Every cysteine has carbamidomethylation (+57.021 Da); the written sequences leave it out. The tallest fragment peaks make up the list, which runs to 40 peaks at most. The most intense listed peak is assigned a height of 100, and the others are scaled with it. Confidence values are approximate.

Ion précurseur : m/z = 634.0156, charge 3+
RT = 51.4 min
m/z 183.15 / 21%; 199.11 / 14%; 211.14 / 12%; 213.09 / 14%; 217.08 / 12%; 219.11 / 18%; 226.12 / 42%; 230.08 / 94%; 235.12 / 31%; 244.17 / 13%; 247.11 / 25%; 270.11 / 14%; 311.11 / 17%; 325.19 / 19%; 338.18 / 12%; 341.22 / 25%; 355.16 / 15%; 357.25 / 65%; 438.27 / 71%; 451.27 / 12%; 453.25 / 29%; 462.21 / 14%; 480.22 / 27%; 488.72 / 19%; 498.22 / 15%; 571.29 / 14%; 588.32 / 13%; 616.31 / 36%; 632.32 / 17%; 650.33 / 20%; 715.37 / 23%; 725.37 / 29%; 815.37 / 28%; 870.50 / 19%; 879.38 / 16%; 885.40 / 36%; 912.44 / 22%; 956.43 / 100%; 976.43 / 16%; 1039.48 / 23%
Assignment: GIPHSASPVSPDGVQ[Deamidated]IPLK
Est. probability: 20%
Other possibilities: GIPHSASPVSPDGVQIPLK with an M+1 precursor - 20%
A deamidated peptide is hard to tell from a heavier isotope of the unmodified one.
Measured neutral mass: 1899.025 Da
Fragment matches for the leading candidate:
m/z 183.15 / 21% = unknown; 199.11 / 14% = unknown; 211.14 / 12% = unknown; 213.09 / 14% = unknown; 217.08 / 12% = unknown; 219.11 / 18% = unknown; 226.12 / 42% = unknown; 230.08 / 94% = unknown; 235.12 / 31% = unknown; 244.17 / 13% = unknown; 247.11 / 25% = unknown; 270.11 / 14% = unknown; 311.11 / 17% = unknown; 325.19 / 19% = unknown; 338.18 / 12% = unknown; 341.22 / 25% = y6-NH3^2; 355.16 / 15% = unknown; 357.25 / 65% = y3; 438.27 / 71% = unknown; 451.27 / 12% = unknown; 453.25 / 29% = unknown; 462.21 / 14% = unknown; 480.22 / 27% = unknown; 488.72 / 19% = unknown; 498.22 / 15% = unknown; 571.29 / 14% = unknown; 588.32 / 13% = unknown; 616.31 / 36% = unknown; 632.32 / 17% = b7-H2O; 650.33 / 20% = b7; 715.37 / 23% = unknown; 725.37 / 29% = unknown; 815.37 / 28% = unknown; 870.50 / 19% = y8; 879.38 / 16% = unknown; 885.40 / 36% = unknown; 912.44 / 22% = unknown; 956.43 / 100% = unknown; 976.43 / 16% = unknown; 1039.48 / 23% = unknown

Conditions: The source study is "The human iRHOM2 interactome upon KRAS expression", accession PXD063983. Species of origin: Homo sapiens. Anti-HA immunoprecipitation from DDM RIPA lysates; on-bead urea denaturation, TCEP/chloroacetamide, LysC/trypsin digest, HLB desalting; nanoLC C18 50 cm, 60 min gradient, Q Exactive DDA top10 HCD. Conditions of this sample: material: cells (anti-HA immunoprecipitate); genotype: HA-iRhom2 wild type; treatment: GFP control; medium: DMEM high glucose with 10% FBS; extract: anti-HA pull-down, on-bead tryptic digest. The protease here was trypsin. These are HCD spectra acquired on Q Exactive.